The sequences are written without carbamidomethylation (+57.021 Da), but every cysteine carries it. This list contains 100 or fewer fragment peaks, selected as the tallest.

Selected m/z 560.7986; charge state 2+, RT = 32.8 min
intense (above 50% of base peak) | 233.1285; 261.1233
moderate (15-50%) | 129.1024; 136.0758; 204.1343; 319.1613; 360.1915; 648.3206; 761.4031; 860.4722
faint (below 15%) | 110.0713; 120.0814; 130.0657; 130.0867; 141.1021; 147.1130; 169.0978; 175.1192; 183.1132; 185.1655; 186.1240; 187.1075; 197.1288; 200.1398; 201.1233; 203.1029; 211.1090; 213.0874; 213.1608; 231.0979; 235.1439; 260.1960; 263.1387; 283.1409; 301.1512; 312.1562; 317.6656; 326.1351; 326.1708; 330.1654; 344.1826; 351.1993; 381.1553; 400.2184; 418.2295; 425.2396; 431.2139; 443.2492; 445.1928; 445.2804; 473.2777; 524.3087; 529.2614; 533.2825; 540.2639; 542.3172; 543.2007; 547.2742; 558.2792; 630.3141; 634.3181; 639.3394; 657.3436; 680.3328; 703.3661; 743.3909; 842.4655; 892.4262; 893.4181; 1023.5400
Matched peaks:
m/z 129.1024: y1-H2O
m/z 130.0867: y1-NH3
m/z 136.0758: immonium Y
m/z 147.1130: y1
m/z 185.1655: int. VL-CO
m/z 186.1240: y2-H2O
m/z 187.1075: y2-NH3
m/z 203.1029: int. TE-CO
m/z 204.1343: y2
m/z 213.0874: int. TE-H2O
m/z 213.1608: int. VL
m/z 231.0979: int. TE
m/z 233.1285: a2
m/z 235.1439: int. YV-CO
m/z 261.1233: b2
m/z 263.1387: int. YV
m/z 301.1512: y3-H2O
m/z 312.1562: int. TEV-H2O
m/z 319.1613: y3
m/z 326.1708: int. LTE-H2O
m/z 330.1654: int. TEV
m/z 344.1826: int. LTE
m/z 360.1915: b3
m/z 400.2184: y4-H2O
m/z 418.2295: y4
m/z 443.2492: int. VLTE
m/z 445.1928: int. TEVD
m/z 445.2804: a4
m/z 473.2777: b4
m/z 529.2614: y5-H2O
m/z 547.2742: y5
m/z 630.3141: y6-H2O
m/z 648.3206: y6
m/z 703.3661: b6
m/z 743.3909: y7-H2O
m/z 761.4031: y7
m/z 842.4655: y8-H2O
m/z 860.4722: y8
m/z 1023.5400: y9
ID: PYVLTEVDGK
Chance of being right: 0.99
Also possible: none in contention
Modifications: none
Chemical formula: C51H81N11O17
Error: +1.3 ppm
Cleavages seen: 9 of 9
Taxon: Homo sapiens
Neutral mass: 1119.583 Da
Order not fixed by the main ion series: none

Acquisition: Taxon: Homo sapiens. Fragmentation | HCD.